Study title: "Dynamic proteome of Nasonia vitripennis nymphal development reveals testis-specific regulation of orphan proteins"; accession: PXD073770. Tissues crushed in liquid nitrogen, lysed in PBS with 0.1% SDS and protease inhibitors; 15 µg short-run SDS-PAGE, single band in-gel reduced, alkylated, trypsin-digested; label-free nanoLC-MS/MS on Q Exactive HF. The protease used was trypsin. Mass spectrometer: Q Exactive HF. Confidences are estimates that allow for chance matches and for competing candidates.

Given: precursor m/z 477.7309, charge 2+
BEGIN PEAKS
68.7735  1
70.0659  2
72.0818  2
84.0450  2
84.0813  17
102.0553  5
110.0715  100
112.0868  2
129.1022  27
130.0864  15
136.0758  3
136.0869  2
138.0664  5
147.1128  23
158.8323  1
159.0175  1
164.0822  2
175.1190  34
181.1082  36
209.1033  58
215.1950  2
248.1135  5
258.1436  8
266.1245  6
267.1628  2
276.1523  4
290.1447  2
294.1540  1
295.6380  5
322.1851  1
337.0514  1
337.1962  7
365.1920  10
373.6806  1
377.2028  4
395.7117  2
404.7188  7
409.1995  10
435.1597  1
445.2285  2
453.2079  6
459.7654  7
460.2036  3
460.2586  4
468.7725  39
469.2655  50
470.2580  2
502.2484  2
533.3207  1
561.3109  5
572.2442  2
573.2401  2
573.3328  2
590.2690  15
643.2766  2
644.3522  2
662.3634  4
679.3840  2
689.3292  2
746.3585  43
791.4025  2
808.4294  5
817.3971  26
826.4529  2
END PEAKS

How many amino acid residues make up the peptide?
Length: 8 residues.

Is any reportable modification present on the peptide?
Modifications to report: none.

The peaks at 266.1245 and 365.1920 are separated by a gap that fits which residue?
The spacing of 99.0675 matches valine (V), whose residue mass is 99.0684.

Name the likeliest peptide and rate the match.
  HAGVHYDR	0.99

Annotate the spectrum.
72.08 immonium V | 110.07 immonium H | 112.09 immonium R-NH3 | 136.08 immonium Y | 175.12 y1 | 181.11 a2 | 209.10 b2 | 248.11 b3-H2O | 266.12 b3 | 290.14 y2 | 294.15 GVH internal | 295.64 y4++ | 337.20 a4 | 365.19 b4 | 373.68 y6++ | 409.20 y7++ | 453.21 y3 | 502.25 b5 | 573.24 y4-NH3 | 590.27 y4 | 689.33 y5 | 746.36 y6 | 817.40 y7

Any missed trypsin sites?
No site was missed.

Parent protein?
RRM domain-containing protein (A0A7M6UUY5), residues 133 to 140.

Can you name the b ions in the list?
b2, b3, b4 and b5.

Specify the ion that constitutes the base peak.
At m/z 110.0715: immonium H, corresponding to the immonium ion of histidine.